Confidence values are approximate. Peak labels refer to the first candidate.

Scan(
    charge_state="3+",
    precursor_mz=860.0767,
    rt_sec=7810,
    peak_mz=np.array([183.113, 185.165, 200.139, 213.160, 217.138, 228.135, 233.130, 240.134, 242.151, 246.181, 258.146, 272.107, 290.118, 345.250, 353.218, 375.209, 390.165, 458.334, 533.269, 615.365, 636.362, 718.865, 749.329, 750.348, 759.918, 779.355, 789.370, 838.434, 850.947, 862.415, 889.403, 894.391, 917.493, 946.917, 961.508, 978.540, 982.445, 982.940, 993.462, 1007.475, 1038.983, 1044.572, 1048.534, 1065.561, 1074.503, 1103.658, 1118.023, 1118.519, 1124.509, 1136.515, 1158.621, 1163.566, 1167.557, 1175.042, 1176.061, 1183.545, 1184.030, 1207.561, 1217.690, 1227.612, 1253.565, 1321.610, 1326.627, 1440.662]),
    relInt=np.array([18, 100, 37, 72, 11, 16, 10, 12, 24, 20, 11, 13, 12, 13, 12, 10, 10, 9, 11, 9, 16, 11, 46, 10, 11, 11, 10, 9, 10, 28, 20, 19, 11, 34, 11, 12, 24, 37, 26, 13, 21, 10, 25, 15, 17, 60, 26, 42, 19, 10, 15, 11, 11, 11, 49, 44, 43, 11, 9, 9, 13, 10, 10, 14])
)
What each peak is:
y2 246.18
y3 345.25
y4 458.33
y8 917.49
y9 1048.53
y10 1163.57
y11 1326.63
y12 1440.66
y13(2+) 789.37
y15(2+) 889.40
y16(2+) 946.92
y17(2+) 982.45
y18(2+) 1038.98
y19(2+) 1074.50
y20(2+) 1118.02
y21(2+) 1183.55
b2 213.16
b6 615.37
y21-NH3(2+) 1175.04
b22-H2O(2+) 1207.56
a2 185.17
internal MSA-H2O 272.11
internal MSA 290.12
y17(2+) 13C 982.94
y20(2+) 13C 1118.52
First choice: VLMSALAN[+0.9840]AEHNYDMNTDELVVK 0.98
Modifications: deamidation on N8 | Calculated mass: 2577.2091 Da | Intensity explained: 47% | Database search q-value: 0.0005 | Protein match: Large ribosomal subunit protein uL22 (rplV, Q99S26) | Residues: 50-72 | Order not shown by the fragments: V1-L2, A9-E10, N16-E19, V22-K23

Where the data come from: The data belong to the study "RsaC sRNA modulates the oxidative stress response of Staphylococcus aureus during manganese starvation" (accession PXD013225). Species of origin: Staphylococcus aureus. Cytoplasmic protein extracts from cells grown 6 h, trypsin digestion, label-free spectral count nanoLC-MS/MS (TripleTOF 5600 or Q Exactive), in triplicate. Conditions of this sample: material: cytoplasmic proteins; method: label-free nanoLC-MS/MS. The digestion used trypsin.